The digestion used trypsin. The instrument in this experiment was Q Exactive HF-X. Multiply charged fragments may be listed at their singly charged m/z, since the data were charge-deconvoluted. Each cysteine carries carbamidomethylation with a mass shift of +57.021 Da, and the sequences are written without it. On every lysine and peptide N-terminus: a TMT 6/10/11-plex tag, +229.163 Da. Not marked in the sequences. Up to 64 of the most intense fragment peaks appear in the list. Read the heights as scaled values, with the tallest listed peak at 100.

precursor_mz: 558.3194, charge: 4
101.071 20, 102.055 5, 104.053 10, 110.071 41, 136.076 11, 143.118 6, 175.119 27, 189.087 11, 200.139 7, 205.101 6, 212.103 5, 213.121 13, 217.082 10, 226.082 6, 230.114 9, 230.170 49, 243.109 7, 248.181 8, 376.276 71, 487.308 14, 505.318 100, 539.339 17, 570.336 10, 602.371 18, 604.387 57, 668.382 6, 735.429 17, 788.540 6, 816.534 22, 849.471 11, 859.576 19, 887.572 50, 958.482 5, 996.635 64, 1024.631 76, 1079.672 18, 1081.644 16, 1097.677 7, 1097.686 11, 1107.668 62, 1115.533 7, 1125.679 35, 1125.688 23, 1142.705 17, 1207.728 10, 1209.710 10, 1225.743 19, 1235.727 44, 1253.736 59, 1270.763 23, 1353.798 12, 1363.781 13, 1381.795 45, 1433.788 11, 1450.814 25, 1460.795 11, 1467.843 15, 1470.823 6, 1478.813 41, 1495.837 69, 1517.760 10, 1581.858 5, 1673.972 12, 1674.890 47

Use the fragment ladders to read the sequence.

From precursor m/z 558.3194 and charge 4+, the neutral mass comes to 2229.248 Da.

y series, reading in from the C-terminus, initial value water plus a proton (19.018):
y1 376.276: +357.258 = K(+229.16)
y2 505.318: +129.042 = E
y3 604.387: +99.069 = V
y4 735.429: +131.042 = M
y5 849.471: +114.042 = N
From the final y ion to the full peptide (MH+): 1380.78 = an open gap

b ladder as read from the N-terminus, with a proton (1.007) as the base:
b 816.534: +815.527 = an open gap
b 887.572: +71.038 = A
b 1024.631: +137.059 = H
b 1125.679: +101.048 = T
b 1253.736: +128.057 = Q
b 1381.795: +128.059 = Q
b 1495.837: +114.042 = N

From these steps alone: (815.527 Da)AHTQQNMVEK.

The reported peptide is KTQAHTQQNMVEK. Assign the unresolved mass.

815.527 Da is (+229.16)-K(+229.16)TQ, whose residues add up to 815.527.
Calculated mass 2229.251 Da; observed 2229.248 Da.

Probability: 99%
Annotated peaks:
376.276,y1
505.318,y2
604.387,y3
735.429,y4
849.471,y5
816.534,b3
887.572,b4
1024.631,b5
1125.679,b6
1253.736,b7
1381.795,b8
1495.837,b9
487.308,y2-H2O
1107.668,b6-H2O
1235.727,b7-H2O
1363.781,b8-H2O
1478.813,b9-NH3
788.540,a3
859.576,a4
996.635,a5
1097.686,a6
1225.743,a7
1353.798,a8
1467.843,a9
212.103,internal TQ-H2O
230.114,internal TQ
243.109,internal QN
101.071,Q immonium
102.055,E immonium
104.053,M immonium
110.071,H immonium
230.170,whole tag